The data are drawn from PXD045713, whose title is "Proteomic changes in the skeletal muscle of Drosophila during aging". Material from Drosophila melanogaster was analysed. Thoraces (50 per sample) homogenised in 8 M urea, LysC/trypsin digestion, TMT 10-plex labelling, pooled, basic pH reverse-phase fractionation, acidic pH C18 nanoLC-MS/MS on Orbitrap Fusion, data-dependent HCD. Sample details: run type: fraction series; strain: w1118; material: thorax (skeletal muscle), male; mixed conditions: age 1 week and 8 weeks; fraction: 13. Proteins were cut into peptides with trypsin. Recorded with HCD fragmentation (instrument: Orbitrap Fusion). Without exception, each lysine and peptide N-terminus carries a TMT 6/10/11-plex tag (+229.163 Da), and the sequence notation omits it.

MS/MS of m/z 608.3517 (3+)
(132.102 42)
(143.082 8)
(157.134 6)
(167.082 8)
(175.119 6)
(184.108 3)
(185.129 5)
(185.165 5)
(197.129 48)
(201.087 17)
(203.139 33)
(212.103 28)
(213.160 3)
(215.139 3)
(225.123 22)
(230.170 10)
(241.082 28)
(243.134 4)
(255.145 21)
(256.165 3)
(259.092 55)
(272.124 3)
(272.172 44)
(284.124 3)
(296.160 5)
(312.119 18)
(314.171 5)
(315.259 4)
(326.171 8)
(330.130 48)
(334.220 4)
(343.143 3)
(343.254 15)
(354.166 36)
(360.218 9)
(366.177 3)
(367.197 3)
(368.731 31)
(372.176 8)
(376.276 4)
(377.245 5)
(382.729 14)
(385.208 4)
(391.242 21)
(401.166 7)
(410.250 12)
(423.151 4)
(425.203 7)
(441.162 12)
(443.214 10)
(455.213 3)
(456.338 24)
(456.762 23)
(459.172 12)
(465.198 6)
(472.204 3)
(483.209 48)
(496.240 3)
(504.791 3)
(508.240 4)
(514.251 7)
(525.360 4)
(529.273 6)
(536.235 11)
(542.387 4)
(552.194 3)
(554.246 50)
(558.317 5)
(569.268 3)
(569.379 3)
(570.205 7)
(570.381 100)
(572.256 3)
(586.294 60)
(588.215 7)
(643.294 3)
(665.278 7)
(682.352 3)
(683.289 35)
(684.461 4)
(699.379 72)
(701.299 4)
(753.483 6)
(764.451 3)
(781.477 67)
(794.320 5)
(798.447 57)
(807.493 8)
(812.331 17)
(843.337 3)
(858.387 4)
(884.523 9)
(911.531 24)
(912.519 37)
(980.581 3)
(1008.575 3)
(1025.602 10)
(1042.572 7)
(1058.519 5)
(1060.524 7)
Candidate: LINPNMLVLGQEPR (99%)
Matched intensity: 40%
Bond coverage: 11 of 13
Source protein: 26S proteasome non-ATPase regulatory subunit 14 (Rpn11, Q9V3H2)
Protein positions: 160-173
Species: Drosophila melanogaster
Observed mass: 1822.033 Da
Ions assigned: 175.12 y1; 230.17 intact tag; 255.15 y2-17; 272.17 y2; 315.26 a1; 343.14 int(PNM); 343.25 b1; 456.34 b2; 529.27 y4; 542.39 a3; 569.27 y5-17; 570.38 b3; 586.29 y5; 682.35 y6-17; 699.38 y6; 753.48 a5; 764.45 b5-17; 781.48 b5; 798.45 y7; 884.52 a6; 911.53 y8; 912.52 b6; 1008.58 b7-17; 1025.60 b7; 1042.57 y9